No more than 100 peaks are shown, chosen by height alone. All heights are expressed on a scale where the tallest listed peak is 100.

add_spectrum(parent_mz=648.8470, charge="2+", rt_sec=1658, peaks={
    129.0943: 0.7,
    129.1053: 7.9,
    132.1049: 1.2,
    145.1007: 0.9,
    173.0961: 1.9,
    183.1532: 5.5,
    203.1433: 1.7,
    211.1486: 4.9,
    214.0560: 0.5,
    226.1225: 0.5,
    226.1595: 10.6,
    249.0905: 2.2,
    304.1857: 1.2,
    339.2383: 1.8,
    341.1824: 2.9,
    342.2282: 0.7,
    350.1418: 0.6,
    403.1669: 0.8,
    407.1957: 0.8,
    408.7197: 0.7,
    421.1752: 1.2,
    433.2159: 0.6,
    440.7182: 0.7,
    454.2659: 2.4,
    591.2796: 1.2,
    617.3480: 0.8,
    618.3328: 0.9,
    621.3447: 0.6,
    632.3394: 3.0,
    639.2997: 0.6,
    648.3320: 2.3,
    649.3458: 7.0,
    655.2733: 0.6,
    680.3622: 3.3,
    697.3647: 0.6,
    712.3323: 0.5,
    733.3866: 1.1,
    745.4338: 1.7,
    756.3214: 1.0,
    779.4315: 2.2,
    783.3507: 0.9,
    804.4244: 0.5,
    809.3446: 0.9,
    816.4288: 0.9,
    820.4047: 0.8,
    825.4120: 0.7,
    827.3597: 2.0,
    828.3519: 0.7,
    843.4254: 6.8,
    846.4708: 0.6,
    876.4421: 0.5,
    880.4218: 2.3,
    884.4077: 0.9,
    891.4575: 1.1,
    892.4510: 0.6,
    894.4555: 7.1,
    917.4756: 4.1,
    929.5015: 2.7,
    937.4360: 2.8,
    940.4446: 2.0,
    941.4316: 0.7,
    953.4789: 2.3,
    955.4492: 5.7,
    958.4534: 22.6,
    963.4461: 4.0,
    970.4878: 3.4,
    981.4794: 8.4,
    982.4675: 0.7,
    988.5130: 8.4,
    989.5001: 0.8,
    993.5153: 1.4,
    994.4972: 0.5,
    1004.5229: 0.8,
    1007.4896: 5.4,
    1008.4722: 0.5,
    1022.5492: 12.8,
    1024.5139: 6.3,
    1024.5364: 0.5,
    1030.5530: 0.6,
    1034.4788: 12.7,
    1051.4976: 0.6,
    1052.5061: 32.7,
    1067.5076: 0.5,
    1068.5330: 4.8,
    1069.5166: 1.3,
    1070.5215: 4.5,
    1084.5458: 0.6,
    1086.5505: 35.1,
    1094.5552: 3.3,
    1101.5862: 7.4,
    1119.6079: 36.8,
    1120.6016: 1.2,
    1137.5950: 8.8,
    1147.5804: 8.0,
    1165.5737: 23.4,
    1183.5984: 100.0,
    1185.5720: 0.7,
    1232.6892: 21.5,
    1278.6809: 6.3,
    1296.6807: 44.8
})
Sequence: IPKDYKTM(ox)TAL
Estimated probability: 0.99
Close rivals: nothing close
Modifications: oxidation on M8 | Theoretical neutral mass: 1295.6795 Da | Mass error: -0.1 ppm | Intensity explained: 58% | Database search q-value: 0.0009 | Observed mass: 1295.679 Da
Fragment annotation: internal-TM(ox) (249.0905), y3 (304.1857), b3 (339.2383), internal-PKD (341.1824), internal-TM(ox)TA (421.1752), y4-H2O (433.2159), b4 (454.2659), internal-PKDYK (632.3394), y6 (680.3622), internal-PKDYKT (733.3866), y7-CH4SO (779.4315), y7-H2O (825.4120), y7 (843.4254), b7 (846.4708), y8-CH4SO (894.4555), b8-CH4SO (929.5015), y8-H2O (940.4446), y8-NH3 (941.4316), y8 (958.4534), b8 (993.5153), y9-CH4SO (1022.5492), b9-CH4SO (1030.5530), y9-H2O (1068.5330), y9-NH3 (1069.5166), y9 (1086.5505), b9 (1094.5552), b10-CH4SO (1101.5862), y10-CH4SO (1119.6079), y10-CH4SO isotope (1120.6016), b10-H2O (1147.5804), y10 (1183.5984), prec (1296.6807)

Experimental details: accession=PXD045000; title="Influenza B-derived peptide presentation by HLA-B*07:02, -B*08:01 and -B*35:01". The sample was sourced from Homo sapiens. The samples were not digested with a protease. Data acquired on Q Exactive.